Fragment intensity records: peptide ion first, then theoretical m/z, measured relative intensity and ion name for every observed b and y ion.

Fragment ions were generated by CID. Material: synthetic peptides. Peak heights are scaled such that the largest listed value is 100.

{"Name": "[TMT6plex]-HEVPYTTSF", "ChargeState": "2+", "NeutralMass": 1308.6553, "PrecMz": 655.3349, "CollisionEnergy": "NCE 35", "masses": [253.118, 354.166, 367.229, 428.232, 455.214, 478.756, 496.272, 529.279, 572.795, 595.340, 618.277, 692.393, 715.330, 814.398, 855.456, 956.504, 1057.552], "heights": [6, 4, 2, 7, 6, 9, 7, 15, 56, 100, 5, 3, 72, 3, 24, 15, 8], "assignment": ["y2", "y3", "b1", "b5++", "y4", "b6++", "b2", "b7++", "b8++", "b3", "y5", "b4", "y6", "y7", "b5", "b6", "b7"]}

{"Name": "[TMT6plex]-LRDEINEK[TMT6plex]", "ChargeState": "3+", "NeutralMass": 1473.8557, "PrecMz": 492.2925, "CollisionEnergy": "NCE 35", "masses": [188.642, 250.181, 253.163, 307.695, 310.184, 343.254, 366.726, 372.216, 376.276, 428.758, 431.248, 485.780, 499.355, 505.318, 550.301, 566.812, 614.382, 619.361, 732.445, 743.425, 856.509, 861.488, 970.552, 976.515, 1099.594], "heights": [3, 11, 2, 100, 3, 10, 2, 90, 80, 23, 2, 26, 3, 43, 33, 5, 20, 66, 30, 5, 3, 18, 3, 3, 2], "assignment": ["y1++", "b2++", "y2++", "b3++", "y3++", "b1", "y4++", "b4++", "y1", "b5++", "y5++", "b6++", "b2", "y2", "b7++", "y7++", "b3", "y3", "y4", "b4", "b5", "y5", "b6", "y6", "b7"]}

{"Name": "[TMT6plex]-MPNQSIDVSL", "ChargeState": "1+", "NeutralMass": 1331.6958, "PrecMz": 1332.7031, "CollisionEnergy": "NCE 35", "masses": [572.306, 700.365, 787.397, 900.481, 972.500, 1015.508, 1114.576, 1201.608], "heights": [3, 8, 13, 16, 36, 100, 68, 46], "assignment": ["b3", "b4", "b5", "b6", "y9", "b7", "b8", "b9"]}

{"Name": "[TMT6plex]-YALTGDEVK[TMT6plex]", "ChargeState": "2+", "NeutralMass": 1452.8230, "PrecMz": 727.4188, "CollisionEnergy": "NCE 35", "masses": [376.276, 393.234, 464.271, 475.344, 577.355, 604.387, 678.402, 719.414, 735.424, 776.435, 850.451, 877.483, 979.493, 990.567, 1061.604, 1078.562], "heights": [39, 36, 52, 41, 54, 94, 34, 22, 4, 36, 100, 61, 28, 30, 46, 24], "assignment": ["y1", "b1", "b2", "y2", "b3", "y3", "b4", "y4", "b5", "y5", "b6", "y6", "b7", "y7", "y8", "b8"]}

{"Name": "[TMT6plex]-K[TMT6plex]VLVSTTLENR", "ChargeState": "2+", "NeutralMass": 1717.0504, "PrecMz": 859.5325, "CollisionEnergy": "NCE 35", "masses": [289.162, 418.204, 460.246, 493.344, 516.788, 531.289, 543.868, 587.428, 594.392, 632.336, 650.934, 686.497, 715.455, 733.384, 772.477, 799.581, 820.416, 898.649, 919.484, 985.681, 1032.568, 1086.729, 1131.637, 1187.776, 1300.860, 1429.903, 1543.946], "heights": [40, 5, 7, 10, 5, 10, 17, 98, 38, 17, 17, 60, 74, 45, 79, 88, 76, 69, 45, 43, 52, 17, 100, 21, 17, 95, 64], "assignment": ["y2", "y3", "y8++", "b5++", "y9++", "y4", "b6++", "b1", "b7++", "y5", "b8++", "b2", "b9++", "y6", "b10++", "b3", "y7", "b4", "y8", "b5", "y9", "b6", "y10", "b7", "b8", "b9", "b10"]}

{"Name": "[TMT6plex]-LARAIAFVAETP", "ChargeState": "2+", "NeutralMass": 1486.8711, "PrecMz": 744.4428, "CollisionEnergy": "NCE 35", "masses": [486.813, 536.347, 571.866, 636.387, 663.335, 686.911, 754.514, 825.551, 972.619, 1071.688, 1142.725, 1271.767, 1372.815], "heights": [2, 7, 8, 32, 1, 100, 1, 1, 3, 5, 4, 5, 2], "assignment": ["b7++", "b8++", "b9++", "b10++", "y6", "b11++", "b5", "b6", "b7", "b8", "b9", "b10", "b11"]}

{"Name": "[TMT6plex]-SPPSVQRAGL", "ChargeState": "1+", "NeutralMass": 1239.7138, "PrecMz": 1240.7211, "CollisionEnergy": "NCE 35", "masses": [416.262, 544.320, 598.340, 643.389, 697.408, 730.421, 825.467, 827.473, 924.526, 981.568, 1052.605, 1109.626], "heights": [3, 4, 10, 6, 18, 4, 17, 6, 100, 37, 10, 23], "assignment": ["y4", "y5", "b4", "y6", "b5", "y7", "b6", "y8", "y9", "b7", "b8", "b9"]}

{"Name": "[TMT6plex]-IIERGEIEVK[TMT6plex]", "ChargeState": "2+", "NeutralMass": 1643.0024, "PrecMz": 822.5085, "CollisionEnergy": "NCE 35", "masses": [343.254, 376.276, 399.755, 456.338, 464.277, 475.344, 530.322, 585.381, 604.387, 634.874, 651.385, 717.471, 741.482, 798.503, 846.513, 903.535, 927.546, 1040.630, 1059.636, 1169.673, 1188.679, 1268.741, 1301.763], "heights": [14, 100, 3, 14, 9, 69, 60, 51, 26, 20, 6, 43, 34, 29, 14, 49, 54, 20, 20, 66, 9, 49, 6], "assignment": ["b1", "y1", "b5++", "b2", "b6++", "y2", "y7++", "b3", "y3", "b9++", "y9++", "y4", "b4", "b5", "y5", "y6", "b6", "b7", "y7", "b8", "y8", "b9", "y9"]}

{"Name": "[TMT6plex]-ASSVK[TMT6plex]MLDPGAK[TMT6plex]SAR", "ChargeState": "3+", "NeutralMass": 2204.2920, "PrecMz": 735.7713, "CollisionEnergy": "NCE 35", "masses": [301.207, 458.282, 466.302, 531.823, 572.338, 574.340, 588.365, 645.878, 690.446, 758.434, 761.483, 816.487, 866.021, 909.537, 915.557, 953.053, 980.579, 1016.097, 1030.584, 1290.749], "heights": [2, 100, 2, 3, 1, 3, 5, 92, 1, 7, 3, 2, 1, 1, 44, 3, 1, 4, 2, 42], "assignment": ["b1", "y7++", "b5++", "b6++", "y9++", "b4", "b7++", "b8++", "y4", "b11++", "y5", "y11++", "y12++", "y13++", "y7", "y14++", "b13++", "b14++", "y8", "b8"]}

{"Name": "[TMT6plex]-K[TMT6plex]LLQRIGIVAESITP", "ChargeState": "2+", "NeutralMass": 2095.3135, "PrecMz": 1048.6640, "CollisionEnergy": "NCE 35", "masses": [587.428, 634.434, 642.370, 690.976, 700.512, 776.029, 813.596, 840.550, 884.066, 886.488, 940.609, 941.655, 991.132, 1097.756, 1210.840, 1267.861, 1380.946, 1480.014, 1509.900, 1551.051, 1680.094], "heights": [2, 2, 1, 11, 2, 7, 1, 30, 34, 2, 31, 6, 100, 2, 4, 3, 5, 1, 2, 1, 2], "assignment": ["b1", "b7++", "y12++", "b8++", "b2", "b10++", "b3", "b11++", "b12++", "y9", "b13++", "b4", "b14++", "b5", "b6", "b7", "b8", "b9", "y14", "b10", "b11"]}

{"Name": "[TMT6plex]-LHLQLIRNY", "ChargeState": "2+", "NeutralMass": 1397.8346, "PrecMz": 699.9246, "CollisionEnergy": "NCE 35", "masses": [296.124, 343.254, 361.232, 403.730, 417.774, 452.225, 460.272, 474.316, 480.313, 528.801, 552.366, 565.309, 593.397, 609.388, 678.393, 721.456, 806.452, 834.540, 919.536, 947.624, 1056.595, 1103.725], "heights": [2, 41, 32, 5, 35, 31, 7, 7, 40, 21, 64, 21, 34, 54, 29, 29, 40, 32, 54, 32, 100, 2], "assignment": ["y2", "b1", "b4++", "y6++", "b5++", "y3", "y7++", "b6++", "b2", "y8++", "b7++", "y4", "b3", "b8++", "y5", "b4", "y6", "b5", "y7", "b6", "y8", "b7"]}

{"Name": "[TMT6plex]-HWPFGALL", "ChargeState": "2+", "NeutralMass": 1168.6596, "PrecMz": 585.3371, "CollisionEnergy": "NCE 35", "masses": [245.186, 316.223, 367.229, 373.245, 399.218, 427.729, 463.248, 519.790, 520.313, 553.308, 617.366, 797.430, 803.445, 854.451, 925.488], "heights": [5, 1, 6, 3, 5, 15, 100, 56, 53, 22, 13, 6, 4, 2, 16], "assignment": ["y2", "y3", "b1", "y4", "b4++", "b5++", "b6++", "b7++", "y5", "b2", "y6", "b4", "y7", "b5", "b6"]}

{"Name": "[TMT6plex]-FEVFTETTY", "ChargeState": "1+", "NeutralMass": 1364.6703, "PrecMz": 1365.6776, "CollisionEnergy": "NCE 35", "masses": [506.281, 605.350, 752.418, 853.466, 982.508, 1083.556, 1184.604], "heights": [32, 35, 42, 32, 100, 67, 47], "assignment": ["b2", "b3", "b4", "b5", "b6", "b7", "b8"]}

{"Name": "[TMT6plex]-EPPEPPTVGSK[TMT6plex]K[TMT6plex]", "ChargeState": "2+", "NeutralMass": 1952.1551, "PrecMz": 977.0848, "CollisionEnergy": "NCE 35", "masses": [359.213, 456.266, 636.408, 682.361, 700.929, 749.456, 789.451, 797.982, 877.587, 1076.583, 1077.703, 1174.756, 1271.809, 1497.904, 1594.957], "heights": [8, 1, 15, 18, 2, 2, 2, 100, 5, 2, 1, 2, 28, 1, 13], "assignment": ["b1", "b2", "y8++", "b4", "y9++", "y10++", "b11++", "y11++", "y4", "b8", "y6", "y7", "y8", "y10", "y11"]}